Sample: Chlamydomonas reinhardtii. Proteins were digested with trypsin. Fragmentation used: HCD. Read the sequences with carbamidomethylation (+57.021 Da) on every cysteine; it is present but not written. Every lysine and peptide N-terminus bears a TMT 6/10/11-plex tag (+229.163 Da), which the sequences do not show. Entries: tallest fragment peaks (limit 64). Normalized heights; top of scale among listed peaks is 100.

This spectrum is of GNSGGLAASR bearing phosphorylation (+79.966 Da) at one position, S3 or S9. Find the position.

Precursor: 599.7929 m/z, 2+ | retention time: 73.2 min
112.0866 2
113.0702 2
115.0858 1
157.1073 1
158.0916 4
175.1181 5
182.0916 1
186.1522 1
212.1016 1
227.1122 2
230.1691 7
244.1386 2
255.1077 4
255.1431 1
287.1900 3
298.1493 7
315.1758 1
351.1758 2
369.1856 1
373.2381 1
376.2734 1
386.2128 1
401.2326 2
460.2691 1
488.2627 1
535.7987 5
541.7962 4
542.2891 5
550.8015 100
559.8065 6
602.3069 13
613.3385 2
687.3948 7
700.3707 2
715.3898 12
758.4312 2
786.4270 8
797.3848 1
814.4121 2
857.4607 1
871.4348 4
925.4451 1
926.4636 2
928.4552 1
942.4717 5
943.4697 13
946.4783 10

The signal assigned to b5 at 602.3069, b6 at 715.3898 and b7 at 786.4270 is compatible with S9 and not with S3. Localized to S9: GNSGGLAAS[Phospho]R.

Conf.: very high
Fragment matches: y1 175.12, b1 287.19, b2 401.23, b3 488.26, b5 602.31, b6 715.39, b7 786.43, b8 857.46, y1-H2O 157.11, y1-NH3 158.09, y2-H3PO4 244.14, y3-H3PO4 315.18, y4-H3PO4 386.21, y7-H3PO4 613.34, y8-H3PO4 700.37, y9-H3PO4 814.41, a2 373.24, a3 460.27, a6 687.39, a7 758.43, precursor-H3PO4++ 550.80, immonium R-NH3 112.09, intact tag 230.17